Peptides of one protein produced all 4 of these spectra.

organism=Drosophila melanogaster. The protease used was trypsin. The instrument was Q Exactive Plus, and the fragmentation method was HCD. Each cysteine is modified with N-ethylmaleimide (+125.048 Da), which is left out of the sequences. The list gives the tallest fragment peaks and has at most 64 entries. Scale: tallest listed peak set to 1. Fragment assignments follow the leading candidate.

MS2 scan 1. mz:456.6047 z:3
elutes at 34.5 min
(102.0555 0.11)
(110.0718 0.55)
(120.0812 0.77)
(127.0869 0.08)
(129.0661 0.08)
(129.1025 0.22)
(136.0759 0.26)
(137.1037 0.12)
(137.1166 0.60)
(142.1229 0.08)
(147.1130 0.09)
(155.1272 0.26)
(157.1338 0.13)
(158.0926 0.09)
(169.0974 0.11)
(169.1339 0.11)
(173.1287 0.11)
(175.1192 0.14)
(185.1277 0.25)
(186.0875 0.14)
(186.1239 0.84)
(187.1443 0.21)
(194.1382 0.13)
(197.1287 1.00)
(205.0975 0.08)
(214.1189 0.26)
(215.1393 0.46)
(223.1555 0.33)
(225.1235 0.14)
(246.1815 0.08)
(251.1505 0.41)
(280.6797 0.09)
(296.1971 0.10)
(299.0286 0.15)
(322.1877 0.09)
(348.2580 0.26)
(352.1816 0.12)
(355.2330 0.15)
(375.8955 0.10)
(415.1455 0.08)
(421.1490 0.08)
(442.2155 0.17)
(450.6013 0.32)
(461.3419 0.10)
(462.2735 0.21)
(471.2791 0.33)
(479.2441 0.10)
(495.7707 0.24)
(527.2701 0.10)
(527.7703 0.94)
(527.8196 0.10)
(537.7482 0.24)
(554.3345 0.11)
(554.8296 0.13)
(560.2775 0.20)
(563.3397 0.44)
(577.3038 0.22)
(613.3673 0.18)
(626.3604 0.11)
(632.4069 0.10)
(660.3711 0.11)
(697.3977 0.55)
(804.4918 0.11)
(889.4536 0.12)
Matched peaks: 137.1166 y1-H2O; 110.0718 imm H; 215.1393 a2; 563.3397 y11^2+; 471.2791 y9^2+; 450.6013 p-H2O^3+; 155.1272 y1; 348.2580 y3; 462.2735 y9-H2O^2+; 225.1235 b2-H2O; 554.8296 y11-NH3^2+; 889.4536 b9-H2O; 804.4918 y8; 102.0555 a1; 554.3345 y11-H2O^2+; 632.4069 y6; 461.3419 y4; 375.8955 y11^3+; 527.8196 y10^2+; 322.1877 internal ALH
Match: ELALHTAGNIGK(+8)K(+8)
Confidence in the match: 99%

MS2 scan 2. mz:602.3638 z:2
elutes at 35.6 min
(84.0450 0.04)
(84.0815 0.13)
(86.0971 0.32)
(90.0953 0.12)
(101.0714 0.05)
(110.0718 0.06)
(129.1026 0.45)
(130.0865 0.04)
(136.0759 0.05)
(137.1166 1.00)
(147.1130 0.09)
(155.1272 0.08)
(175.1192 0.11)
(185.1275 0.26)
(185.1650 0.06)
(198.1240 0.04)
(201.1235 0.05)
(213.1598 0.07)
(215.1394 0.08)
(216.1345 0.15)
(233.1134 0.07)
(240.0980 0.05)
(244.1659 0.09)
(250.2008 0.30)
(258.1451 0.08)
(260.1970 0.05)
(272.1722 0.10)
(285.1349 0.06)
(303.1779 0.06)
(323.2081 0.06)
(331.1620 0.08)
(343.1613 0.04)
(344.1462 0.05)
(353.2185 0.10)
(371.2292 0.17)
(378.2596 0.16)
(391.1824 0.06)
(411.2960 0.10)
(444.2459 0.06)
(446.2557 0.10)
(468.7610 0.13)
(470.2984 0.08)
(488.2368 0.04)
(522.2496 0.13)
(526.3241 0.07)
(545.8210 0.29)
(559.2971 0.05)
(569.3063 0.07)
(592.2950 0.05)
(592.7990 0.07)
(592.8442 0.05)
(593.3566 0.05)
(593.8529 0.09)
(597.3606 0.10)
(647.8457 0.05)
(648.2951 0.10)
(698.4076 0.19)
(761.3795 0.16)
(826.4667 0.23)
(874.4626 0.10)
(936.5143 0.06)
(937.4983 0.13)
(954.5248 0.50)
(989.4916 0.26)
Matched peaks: 954.5248 y8; 86.0971 imm L/I; 250.2008 b2; 545.8210 y9^2+; 185.1275 y1; 826.4667 y7; 698.4076 y6; 378.2596 b3; 468.7610 y8-H2O^2+; 937.4983 y8-NH3; 597.3606 y5; 411.2960 y3; 593.8529 p-NH3^2+; 526.3241 y4; 936.5143 y8-H2O; 101.0714 imm Q; 593.3566 p-H2O^2+; 84.0450 imm Q-NH3
Match: LK(+8)QQTADLIR(+10)
Confidence in the match: 99%

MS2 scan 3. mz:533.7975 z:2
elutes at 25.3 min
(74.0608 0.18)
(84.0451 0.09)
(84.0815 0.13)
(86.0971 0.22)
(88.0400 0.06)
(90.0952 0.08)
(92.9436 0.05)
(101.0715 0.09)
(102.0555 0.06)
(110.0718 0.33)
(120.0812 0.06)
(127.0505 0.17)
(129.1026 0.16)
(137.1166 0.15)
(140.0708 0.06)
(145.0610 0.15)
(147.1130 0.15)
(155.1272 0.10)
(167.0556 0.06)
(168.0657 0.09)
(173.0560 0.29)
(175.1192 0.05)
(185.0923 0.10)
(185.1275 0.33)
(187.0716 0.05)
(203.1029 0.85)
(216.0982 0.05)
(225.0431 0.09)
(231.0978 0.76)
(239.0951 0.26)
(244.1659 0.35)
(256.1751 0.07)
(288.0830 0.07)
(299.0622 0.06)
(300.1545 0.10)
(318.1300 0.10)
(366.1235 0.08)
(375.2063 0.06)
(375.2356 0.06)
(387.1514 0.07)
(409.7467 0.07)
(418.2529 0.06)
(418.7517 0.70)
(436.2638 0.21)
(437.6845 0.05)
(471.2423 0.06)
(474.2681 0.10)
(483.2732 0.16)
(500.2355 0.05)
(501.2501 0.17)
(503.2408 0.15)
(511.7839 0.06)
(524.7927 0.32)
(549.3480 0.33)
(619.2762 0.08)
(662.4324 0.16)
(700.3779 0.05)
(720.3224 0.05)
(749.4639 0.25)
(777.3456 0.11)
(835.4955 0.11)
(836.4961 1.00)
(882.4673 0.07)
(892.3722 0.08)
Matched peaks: 836.4961 y7; 203.1029 a2; 231.0978 b2; 418.7517 y7^2+; 185.1275 y1; 549.3480 y4; 524.7927 p-H2O^2+; 749.4639 y6; 86.0971 imm L/I; 436.2638 y3; 74.0608 a1; 483.2732 y8^2+; 662.4324 y5; 318.1300 b3; 474.2681 y8-H2O^2+; 300.1545 y2; 84.0451 imm E-H2O; 387.1514 b4-H2O; 882.4673 b8; 409.7467 y7-H2O^2+; 102.0555 imm E; 375.2356 y6^2+; 418.2529 y3-H2O; 88.0400 imm D; 500.2355 b5-H2O
Match: TESSLLK(+8)DR(+10)
Confidence in the match: 99%

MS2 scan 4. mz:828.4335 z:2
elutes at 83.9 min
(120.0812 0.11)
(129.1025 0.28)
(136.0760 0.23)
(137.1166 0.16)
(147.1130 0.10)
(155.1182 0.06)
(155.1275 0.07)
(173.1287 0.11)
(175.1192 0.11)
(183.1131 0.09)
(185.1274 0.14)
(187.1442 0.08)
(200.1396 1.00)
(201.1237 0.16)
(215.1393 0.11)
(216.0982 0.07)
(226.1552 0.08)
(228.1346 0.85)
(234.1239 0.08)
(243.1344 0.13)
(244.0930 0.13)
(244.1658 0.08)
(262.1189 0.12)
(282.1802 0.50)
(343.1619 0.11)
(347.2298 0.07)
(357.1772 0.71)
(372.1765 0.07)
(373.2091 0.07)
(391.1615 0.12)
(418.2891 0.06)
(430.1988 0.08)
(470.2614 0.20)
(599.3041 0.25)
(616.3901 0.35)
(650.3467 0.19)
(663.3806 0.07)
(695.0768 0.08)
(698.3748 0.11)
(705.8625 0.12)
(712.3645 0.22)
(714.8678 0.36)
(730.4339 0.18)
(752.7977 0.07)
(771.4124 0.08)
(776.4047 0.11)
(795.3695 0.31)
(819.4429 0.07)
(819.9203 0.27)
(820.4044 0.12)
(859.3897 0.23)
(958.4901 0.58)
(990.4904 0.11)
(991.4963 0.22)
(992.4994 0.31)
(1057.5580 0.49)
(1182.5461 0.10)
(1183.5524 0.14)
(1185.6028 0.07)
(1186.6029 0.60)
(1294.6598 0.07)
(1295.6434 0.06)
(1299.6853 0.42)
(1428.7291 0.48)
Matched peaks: 200.1396 a2; 228.1346 b2; 357.1772 b3; 1186.6029 y9; 958.4901 y7; 282.1802 y2; 1057.5580 y8; 1428.7291 y11; 1299.6853 y10; 714.8678 y11^2+; 616.3901 y5; 819.9203 p-NH3^2+; 599.3041 b5; 470.2614 b4; 650.3467 y10^2+; 730.4339 y6; 185.1274 y1; 243.1344 internal IE; 705.8625 y11-H2O^2+; 215.1393 internal IE-CO; 698.3748 b6; 771.4124 y12^2+; 372.1765 internal ELE; 418.2891 y3
Match: NIELEVCNPTK(+8)PR(+10)
Confidence in the match: 99%

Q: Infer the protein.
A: Ribosome biogenesis protein NOP53 (CG1785, Q9W3C2).

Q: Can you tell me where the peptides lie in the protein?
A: NIELEVCNPTKPR (112-124), ELALHTAGNIGKK (180-192), LKQQTADLIR (338-347), TESSLLKDR (410-418).

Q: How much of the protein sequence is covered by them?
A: Coverage = 45/478 residues = 9%.